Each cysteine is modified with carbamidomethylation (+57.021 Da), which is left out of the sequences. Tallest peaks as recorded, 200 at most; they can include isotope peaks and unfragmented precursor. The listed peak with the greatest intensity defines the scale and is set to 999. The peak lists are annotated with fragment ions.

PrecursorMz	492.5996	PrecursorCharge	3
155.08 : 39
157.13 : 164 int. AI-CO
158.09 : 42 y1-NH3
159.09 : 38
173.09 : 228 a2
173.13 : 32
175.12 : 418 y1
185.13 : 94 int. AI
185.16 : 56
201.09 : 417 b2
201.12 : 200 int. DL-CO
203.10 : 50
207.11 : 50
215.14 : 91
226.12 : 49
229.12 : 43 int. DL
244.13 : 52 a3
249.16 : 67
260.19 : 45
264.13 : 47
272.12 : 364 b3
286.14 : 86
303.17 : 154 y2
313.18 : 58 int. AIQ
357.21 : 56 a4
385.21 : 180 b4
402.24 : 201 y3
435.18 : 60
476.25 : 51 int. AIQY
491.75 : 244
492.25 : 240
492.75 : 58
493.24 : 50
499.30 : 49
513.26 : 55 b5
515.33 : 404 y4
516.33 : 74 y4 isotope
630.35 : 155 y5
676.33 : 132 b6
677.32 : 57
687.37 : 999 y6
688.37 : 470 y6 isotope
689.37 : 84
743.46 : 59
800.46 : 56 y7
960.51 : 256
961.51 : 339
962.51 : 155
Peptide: AEAIQYIGDLVQR
Probability correct: 99%
Not ruled out: nothing close
Calculated monoisotopic mass: 1474.7780 Da
Mass error: -0.7 ppm
Intensity explained: 69%
Bonds covered: 11 of 12
Neutral mass: 1474.777 Da
Order taken from the database: A1-E2

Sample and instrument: Proteins were subjected to digestion with trypsin. These spectra were measured on Q Exactive.